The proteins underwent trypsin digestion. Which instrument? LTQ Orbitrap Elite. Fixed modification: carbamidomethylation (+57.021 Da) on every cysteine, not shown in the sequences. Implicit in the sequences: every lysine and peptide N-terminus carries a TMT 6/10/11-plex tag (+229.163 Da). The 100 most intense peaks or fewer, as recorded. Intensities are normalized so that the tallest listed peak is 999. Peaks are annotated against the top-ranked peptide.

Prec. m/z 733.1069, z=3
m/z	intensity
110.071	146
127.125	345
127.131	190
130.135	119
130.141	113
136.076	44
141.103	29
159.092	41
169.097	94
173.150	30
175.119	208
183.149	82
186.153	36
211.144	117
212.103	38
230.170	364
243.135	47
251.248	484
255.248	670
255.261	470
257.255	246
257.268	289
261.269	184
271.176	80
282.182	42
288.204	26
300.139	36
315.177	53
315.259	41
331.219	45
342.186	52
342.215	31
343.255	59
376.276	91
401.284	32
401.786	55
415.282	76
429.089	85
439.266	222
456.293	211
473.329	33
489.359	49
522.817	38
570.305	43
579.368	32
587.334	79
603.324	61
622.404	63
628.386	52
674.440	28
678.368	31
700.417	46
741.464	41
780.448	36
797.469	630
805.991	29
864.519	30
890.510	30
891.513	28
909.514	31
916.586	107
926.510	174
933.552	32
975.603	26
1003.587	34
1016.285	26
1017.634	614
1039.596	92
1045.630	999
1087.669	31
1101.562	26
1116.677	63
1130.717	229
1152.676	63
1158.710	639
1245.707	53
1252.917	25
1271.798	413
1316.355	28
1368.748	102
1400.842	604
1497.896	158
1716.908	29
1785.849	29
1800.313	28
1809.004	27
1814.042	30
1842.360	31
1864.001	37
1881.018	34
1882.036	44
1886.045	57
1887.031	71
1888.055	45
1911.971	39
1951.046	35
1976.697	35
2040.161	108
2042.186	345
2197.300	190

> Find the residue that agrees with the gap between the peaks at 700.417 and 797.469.
The gap equals 97.052 and corresponds to proline (P), which has a residue mass of 97.053.

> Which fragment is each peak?
127.125,reporter ion
127.131,reporter ion
130.135,reporter ion
130.141,reporter ion
141.103,internal-PA-28
169.097,internal-PA
175.119,y1
183.149,internal-PL-28
211.144,internal-PL
230.170,tag ion
243.135,internal-EL
271.176,y2-17
282.182,internal-PAI
288.204,y2
300.139,internal-MPA
315.259,a1
342.186,internal-PLM
342.215,y3-17
343.255,b1
415.282,b3^2+
439.266,y4-17
456.293,y4
570.305,y5-17
587.334,y5
700.417,y6
780.448,y7-17
797.469,y7
805.991,b10^2+
916.586,b4
926.510,y8
1003.587,b14-17^2+
1017.634,a5
1039.596,y9
1045.630,b5
1130.717,a6
1152.676,y10
1158.710,b6
1271.798,b7
1368.748,y12
1400.842,b8
1497.896,b9
2197.300,parent

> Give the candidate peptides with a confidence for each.
LKESELLEPLMPAIR
Confidence: confident, 99%

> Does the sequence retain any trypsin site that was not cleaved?
Yes: after K2 (1 in all).